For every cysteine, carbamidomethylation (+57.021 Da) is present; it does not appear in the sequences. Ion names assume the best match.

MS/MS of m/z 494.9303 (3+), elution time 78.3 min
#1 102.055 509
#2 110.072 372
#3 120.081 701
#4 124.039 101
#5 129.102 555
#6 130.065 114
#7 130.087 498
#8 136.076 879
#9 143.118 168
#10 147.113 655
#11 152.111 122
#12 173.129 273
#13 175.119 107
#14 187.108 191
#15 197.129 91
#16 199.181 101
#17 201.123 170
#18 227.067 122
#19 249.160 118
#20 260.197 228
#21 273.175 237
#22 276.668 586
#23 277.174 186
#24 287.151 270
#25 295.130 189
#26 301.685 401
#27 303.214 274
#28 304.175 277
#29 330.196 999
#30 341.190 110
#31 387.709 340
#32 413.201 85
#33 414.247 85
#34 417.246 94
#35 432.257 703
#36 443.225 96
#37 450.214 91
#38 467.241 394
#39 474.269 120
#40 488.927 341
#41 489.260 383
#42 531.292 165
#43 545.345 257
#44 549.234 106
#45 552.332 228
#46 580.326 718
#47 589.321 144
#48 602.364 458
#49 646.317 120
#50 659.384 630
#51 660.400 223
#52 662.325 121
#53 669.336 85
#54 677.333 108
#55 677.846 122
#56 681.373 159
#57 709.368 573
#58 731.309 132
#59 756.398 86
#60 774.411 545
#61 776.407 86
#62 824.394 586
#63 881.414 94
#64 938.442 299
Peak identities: 147.113 -> y1+, 303.214 -> y2+, 152.111 -> y2++, 432.257 -> y3+, 545.345 -> y4+, 273.175 -> y4++, 602.364 -> y5+, 301.685 -> y5++, 659.384 -> y6+, 330.196 -> y6++, 774.411 -> y7+, 387.709 -> y7++, 304.175 -> b2+, 467.241 -> b3+, 580.326 -> b4+, 709.368 -> b5+, 824.394 -> b6+, 881.414 -> b7+, 938.442 -> b8+, 129.102 -> y1-H2O+, 130.087 -> y1-NH3+, 414.247 -> y3-H2O+, 756.398 -> y7-H2O+, 443.225 -> y8-H2O++, 287.151 -> b2-NH3+, 450.214 -> b3-NH3+, 552.332 -> a4+, 681.373 -> a5+, 488.927 -> p-H2O+++, 102.055 -> immonium E, 120.081 -> immonium F, 136.076 -> immonium Y, 489.260 -> p-H2O+++ 13C
Putative IDs: {"FRYLEDGGLERK": "near certain"}
Modifications: none; Chemical formula: C66H103N19O20; Calculated mass: 1481.7627 Da; Precursor error: +4.3 ppm; Bonds covered: 10 of 11; Protein: Epoxide hydrolase 1 (EPHX1, P07099); Position in protein: 337-348; Species: Homo sapiens; Neutral mass: 1481.769 Da; Order not fixed by the main ion series: F1-R2

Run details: Derived from Homo sapiens. Sample details: method: Q Exactive, LC-MS/MS. The fragments were produced by HCD.